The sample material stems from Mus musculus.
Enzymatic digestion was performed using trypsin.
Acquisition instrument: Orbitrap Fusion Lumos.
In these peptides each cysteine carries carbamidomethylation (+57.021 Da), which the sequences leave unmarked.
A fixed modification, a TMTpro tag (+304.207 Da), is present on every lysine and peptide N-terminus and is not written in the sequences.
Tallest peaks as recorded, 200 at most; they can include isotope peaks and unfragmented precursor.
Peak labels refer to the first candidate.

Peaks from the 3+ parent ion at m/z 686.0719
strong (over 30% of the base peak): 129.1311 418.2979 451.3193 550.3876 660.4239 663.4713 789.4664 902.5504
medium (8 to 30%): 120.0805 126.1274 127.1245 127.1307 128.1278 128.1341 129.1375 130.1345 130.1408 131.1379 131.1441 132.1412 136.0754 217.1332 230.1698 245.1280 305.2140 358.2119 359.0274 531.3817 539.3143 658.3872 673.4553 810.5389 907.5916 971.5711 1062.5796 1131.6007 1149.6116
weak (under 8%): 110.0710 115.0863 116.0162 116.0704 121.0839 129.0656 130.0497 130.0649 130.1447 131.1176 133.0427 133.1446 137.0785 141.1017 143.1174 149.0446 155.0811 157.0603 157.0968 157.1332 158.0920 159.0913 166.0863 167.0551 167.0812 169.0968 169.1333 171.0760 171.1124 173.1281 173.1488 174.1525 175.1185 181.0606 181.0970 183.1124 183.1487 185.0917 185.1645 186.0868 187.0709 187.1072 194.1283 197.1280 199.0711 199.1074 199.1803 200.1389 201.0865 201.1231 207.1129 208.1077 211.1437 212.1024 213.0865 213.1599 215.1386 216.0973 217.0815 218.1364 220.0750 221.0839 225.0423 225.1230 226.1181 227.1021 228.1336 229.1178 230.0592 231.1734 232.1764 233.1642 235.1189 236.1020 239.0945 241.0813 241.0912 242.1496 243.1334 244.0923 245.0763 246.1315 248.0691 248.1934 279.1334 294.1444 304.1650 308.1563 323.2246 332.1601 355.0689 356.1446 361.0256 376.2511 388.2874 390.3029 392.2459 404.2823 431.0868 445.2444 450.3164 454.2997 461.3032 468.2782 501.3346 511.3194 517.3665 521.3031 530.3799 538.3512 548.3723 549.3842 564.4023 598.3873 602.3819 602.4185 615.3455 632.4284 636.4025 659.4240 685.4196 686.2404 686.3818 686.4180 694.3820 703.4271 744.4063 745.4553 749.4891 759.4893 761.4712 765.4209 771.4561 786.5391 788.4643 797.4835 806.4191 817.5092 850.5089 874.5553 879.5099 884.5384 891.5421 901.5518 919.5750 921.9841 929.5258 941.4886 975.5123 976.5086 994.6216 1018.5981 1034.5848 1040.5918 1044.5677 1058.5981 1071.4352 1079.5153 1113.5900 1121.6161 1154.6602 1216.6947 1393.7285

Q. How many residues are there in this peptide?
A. Residues: 12.

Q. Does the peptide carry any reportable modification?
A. No, none.

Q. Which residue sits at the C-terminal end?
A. Lysine (K)

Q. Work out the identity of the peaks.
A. 451.3193 = y1 +K, 550.3876 = y2 +V, 663.4713 = y3 +I, 810.5389 = y4 +F, 907.5916 = y5 +P, 454.2997 = y5(2+), 994.6216 = y6 +S, 1154.6602 = y7 +C, 418.2979 = b1 +I, 531.3817 = b2 +L, 660.4239 = b3 +E, 789.4664 = b4 +E, 902.5504 = b5 +L, 1062.5796 = b6 +C, 1149.6116 = b7 +S, 1393.7285 = b9 +PF, 771.4561 = b4-H2O, 884.5384 = b5-H2O, 1044.5677 = b6-H2O, 1131.6007 = b7-H2O, 390.3029 = a1, 632.4284 = a3, 761.4712 = a4, 874.5553 = a5, 1034.5848 = a6, 1121.6161 = a7, 157.0968 = SP-CO internal, 167.0812 = SP-H2O internal, 185.0917 = SP internal, 185.1645 = IV-CO internal, 213.1599 = IV internal, 215.1386 = LE-CO internal, 217.1332 = PF-CO internal, 220.0750 = CS-CO internal, 225.1230 = LE-H2O internal, 230.0592 = CS-H2O internal, 243.1334 = LE internal, 245.1280 = PF internal, 248.0691 = CS internal, 332.1601 = SPF internal, 358.2119 = PFI internal, 445.2444 = SPFI internal, 120.0805 = Imm-F, 133.0427 = Imm-C(cam), 305.2140 = whole tag, 126.1274 = reporter ion, 127.1245 = reporter ion, 127.1307 = reporter ion, 128.1278 = reporter ion, 128.1341 = reporter ion, 129.1311 = reporter ion, 129.1375 = reporter ion, 130.1345 = reporter ion, 130.1408 = reporter ion, 130.1447 = reporter ion, 131.1379 = reporter ion, 131.1441 = reporter ion, 132.1412 = reporter ion, 133.1446 = reporter ion, 121.0839 = Imm-F+i, 218.1364 = PF-CO internal+i, 246.1315 = PF internal+i

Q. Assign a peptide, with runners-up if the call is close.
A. ILEELCSPFIVK (99%)

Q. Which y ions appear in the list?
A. y1, y2, y3, y4, y5, y6 and y7.

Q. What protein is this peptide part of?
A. cGMP-dependent protein kinase 2 (Prkg2, Q61410), residues 504 to 515.

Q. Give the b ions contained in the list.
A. b1, b2, b3, b4, b5, b6, b7 and b9.

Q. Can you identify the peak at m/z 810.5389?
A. Ion: y4. m/z: 810.5389. Corresponds to the last 4 residues (FIVK), charge 1+.